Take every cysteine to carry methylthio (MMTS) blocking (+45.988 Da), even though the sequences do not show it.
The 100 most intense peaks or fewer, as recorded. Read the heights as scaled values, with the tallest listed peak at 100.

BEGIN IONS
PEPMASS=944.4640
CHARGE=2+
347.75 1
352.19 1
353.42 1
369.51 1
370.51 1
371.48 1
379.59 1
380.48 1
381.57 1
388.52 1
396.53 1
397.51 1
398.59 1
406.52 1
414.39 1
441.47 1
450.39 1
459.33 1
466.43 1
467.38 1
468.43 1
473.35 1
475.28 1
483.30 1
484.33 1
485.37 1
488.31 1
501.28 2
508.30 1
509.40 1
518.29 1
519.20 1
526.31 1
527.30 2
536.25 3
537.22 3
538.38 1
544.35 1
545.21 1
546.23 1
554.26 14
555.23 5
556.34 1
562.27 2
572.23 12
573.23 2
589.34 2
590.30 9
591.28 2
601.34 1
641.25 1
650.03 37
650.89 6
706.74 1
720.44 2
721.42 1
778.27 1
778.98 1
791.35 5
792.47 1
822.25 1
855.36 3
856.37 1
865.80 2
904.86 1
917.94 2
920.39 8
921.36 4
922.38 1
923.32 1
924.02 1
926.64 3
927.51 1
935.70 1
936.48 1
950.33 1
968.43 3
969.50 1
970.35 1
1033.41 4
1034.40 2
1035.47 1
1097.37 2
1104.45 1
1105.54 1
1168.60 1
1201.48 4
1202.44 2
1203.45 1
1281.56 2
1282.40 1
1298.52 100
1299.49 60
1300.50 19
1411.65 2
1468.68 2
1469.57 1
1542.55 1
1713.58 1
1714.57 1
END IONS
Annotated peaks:
589.34	y(5)
791.35	y(7) +AM
920.39	y(8) +E
1033.41	y(9) +I
1201.48	y(11) +PA
1298.52	y(12) +P
650.03	y(12)²⁺
590.30	b(7)
855.36	b(10) +PPA
968.43	b(11) +I
562.27	a(7)
572.23	b(7)-H2O or y(5)-NH3
591.28	b(7)+i
792.47	y(7)+i
856.37	b(10)+i
921.36	y(8)+i
969.50	b(11)+i
1034.40	y(9)+i
1202.44	y(11)+i
Peptide call: ASSSSGLPPAIEAMNQATR - 99%
Formula: C77H130N24O29S | Theoretical neutral mass: 1886.9156 Da | Matched intensity: 53% | Bonds covered: 6 of 18 | Species: Bemisia tabaci | Observed mass: 1886.913 Da | Peptide ends: one end was not made by the enzyme | Residues whose order the peaks leave open: A1-L7, P9-A10, A13-M14, N15-R19

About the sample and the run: Sample from Bemisia tabaci. Experimental condition: material: whole adult insects; medium: cotton seedlings. Digestion of the proteins employed trypsin. Instrument | LTQ Orbitrap Velos. Fragment m/z values are accurate only to about 0.5.